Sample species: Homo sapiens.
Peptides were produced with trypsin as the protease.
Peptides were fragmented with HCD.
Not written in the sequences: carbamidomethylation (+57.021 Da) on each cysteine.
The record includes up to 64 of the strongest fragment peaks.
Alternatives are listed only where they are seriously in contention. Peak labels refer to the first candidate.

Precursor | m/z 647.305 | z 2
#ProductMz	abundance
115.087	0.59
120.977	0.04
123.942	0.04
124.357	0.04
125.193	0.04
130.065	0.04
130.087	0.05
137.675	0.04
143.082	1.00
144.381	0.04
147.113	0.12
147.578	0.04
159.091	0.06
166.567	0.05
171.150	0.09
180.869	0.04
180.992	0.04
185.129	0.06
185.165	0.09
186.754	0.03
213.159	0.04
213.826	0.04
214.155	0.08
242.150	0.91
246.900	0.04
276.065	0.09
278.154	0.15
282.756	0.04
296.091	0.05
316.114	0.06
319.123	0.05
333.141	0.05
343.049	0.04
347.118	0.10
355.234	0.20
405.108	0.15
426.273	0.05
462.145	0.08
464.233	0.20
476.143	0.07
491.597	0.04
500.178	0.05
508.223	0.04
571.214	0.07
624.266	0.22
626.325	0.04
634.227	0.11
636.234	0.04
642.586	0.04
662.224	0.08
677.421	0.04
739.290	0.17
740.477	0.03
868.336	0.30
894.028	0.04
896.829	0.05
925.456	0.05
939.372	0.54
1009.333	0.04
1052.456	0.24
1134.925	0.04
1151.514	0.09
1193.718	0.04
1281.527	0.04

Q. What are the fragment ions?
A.
| m/z | ion |
|---|---|
| 147.113 | y1 +K |
| 278.154 | y2 +M |
| 464.233 | y3 +W |
| 624.266 | y4 +C |
| 739.290 | y5 +D |
| 868.336 | y6 +E |
| 939.372 | y7 +A |
| 1052.456 | y8 +L |
| 1151.514 | y9 +V |
| 143.082 | b1 +(carb)-V |
| 242.150 | b2 +V |
| 355.234 | b3 +L |
| 426.273 | b4 +A |
| 130.087 | y1-NH3 |
| 115.087 | a1 |
| 214.155 | a2 |
| 185.129 | internal LA |
| 185.165 | internal VL-CO |
| 213.159 | internal VL |
| 276.065 | internal DC |
| 316.114 | internal AED |
| 319.123 | internal CW-CO |
| 347.118 | internal CW |
| 405.108 | internal EDC |
| 462.145 | internal DCW |
| 476.143 | internal AEDC |
| 159.091 | imm. W |

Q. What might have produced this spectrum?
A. (carb)-VVLAEDCWMK - confident